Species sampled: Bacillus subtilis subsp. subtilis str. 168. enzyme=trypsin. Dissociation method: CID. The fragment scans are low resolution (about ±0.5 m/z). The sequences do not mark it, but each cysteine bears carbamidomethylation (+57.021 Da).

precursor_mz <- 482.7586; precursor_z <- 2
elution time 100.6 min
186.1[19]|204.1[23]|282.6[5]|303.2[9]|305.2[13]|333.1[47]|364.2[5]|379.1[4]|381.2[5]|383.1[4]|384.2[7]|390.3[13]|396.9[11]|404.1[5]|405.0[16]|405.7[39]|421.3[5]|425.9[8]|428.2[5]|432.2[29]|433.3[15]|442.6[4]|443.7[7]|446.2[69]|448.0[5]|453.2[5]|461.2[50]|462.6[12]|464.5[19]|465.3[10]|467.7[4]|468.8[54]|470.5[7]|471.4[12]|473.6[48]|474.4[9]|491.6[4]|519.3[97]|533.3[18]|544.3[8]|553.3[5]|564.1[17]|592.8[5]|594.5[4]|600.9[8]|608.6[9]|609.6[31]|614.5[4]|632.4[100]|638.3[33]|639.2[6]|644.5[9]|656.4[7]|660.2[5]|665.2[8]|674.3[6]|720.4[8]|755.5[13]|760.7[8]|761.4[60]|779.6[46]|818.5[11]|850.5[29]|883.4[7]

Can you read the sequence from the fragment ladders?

Precursor m/z = 482.7586, charge = 2+, neutral mass = 963.503 Da.

We read the y series from the C-terminus, starting from water plus a proton (19.018):
y2 204.1: +185.1 = a mass that would fit A + N, or G + K/Q
y3 303.2: +99.1 = V
y4 432.2: +129.0 = E
y5 519.3: +87.1 = S
y6 632.4: +113.1 = L/I
y7 779.6: +147.2 = F
y8 850.5: +70.9 = A
The last y ion falls 114.0 short of MH+, which corresponds to a gap consistent with N, or G + G

The b-ion series, read from the N-terminus, with a start of 1.007 (one proton):
b2 186.1: +185.1 = a mass that would fit A + N, or G + K/Q
b3 333.1: +147.0 = F
b4 446.2: +113.1 = L/I
b5 533.3: +87.1 = S
b7 761.4: +228.1 = a mass that would fit D + L/I, or E + V, or M + P, or N + N
b8 818.5: +57.1 = G
How far from the last b ion to MH+ minus water? 128.0 = K/Q

Putting the steps together: [114.0]AFLSEVG(K/Q). This is not a full sequence. L = Leu or Ile.

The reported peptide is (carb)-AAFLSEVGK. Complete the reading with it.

(carb)-A weighs 114.043, for the gap of 114.0.
Its calculated mass is 963.503 Da, and the precursor gives 963.503.

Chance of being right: 90%
Ion assignments: 186.1 b2, 204.1 y2, 303.2 y3, 305.2 a3, 333.1 b3, 390.3 y7++, 425.9 y8++, 428.2 b4-H2O, 432.2 y4, 446.2 b4, 473.6 precursor-H2O++, 519.3 y5, 533.3 b5, 632.4 y6, 761.4 b7, 779.6 y7, 818.5 b8, 850.5 y8